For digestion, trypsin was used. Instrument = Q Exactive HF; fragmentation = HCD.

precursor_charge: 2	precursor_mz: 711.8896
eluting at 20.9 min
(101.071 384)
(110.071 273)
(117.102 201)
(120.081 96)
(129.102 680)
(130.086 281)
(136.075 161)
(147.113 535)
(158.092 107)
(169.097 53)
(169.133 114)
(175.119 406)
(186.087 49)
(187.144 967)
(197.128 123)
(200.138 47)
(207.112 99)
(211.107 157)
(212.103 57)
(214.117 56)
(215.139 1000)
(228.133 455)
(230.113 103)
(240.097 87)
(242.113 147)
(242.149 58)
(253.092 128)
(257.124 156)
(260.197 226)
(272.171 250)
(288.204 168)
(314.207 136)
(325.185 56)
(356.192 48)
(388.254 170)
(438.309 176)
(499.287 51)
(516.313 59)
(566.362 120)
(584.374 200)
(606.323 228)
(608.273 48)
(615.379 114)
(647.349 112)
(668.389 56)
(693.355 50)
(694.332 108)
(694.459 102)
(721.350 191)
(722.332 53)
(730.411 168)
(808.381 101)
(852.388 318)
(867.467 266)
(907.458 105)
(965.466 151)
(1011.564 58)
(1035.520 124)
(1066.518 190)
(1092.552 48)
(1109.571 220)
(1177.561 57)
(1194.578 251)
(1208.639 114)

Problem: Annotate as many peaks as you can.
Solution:
215.139 b2
187.144 a2
129.102 y1-18
147.113 y1
228.133 VQ internal
101.071 immonium Q
130.086 y1-17
110.071 immonium H
867.467 y7
260.197 y2
1109.571 y9
388.254 y3
730.411 y6
257.124 QQ internal
314.207 b3
253.092 HD internal
1035.520 b9
197.128 b2-18
615.379 y5
1208.639 y10
907.458 b8
516.313 y4
242.149 QL internal
214.117 VN internal
499.287 y4-17
356.192 VQQ internal
1092.552 y9-17
200.138 VQ-28 internal

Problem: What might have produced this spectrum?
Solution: TLVNQHDVQQLK
ID confidence: 99%
Also possible: none

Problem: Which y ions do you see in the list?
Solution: y1, y2, y3, y4, y5, y6, y7, y9 and y10.

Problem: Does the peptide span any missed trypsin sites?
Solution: No site was missed.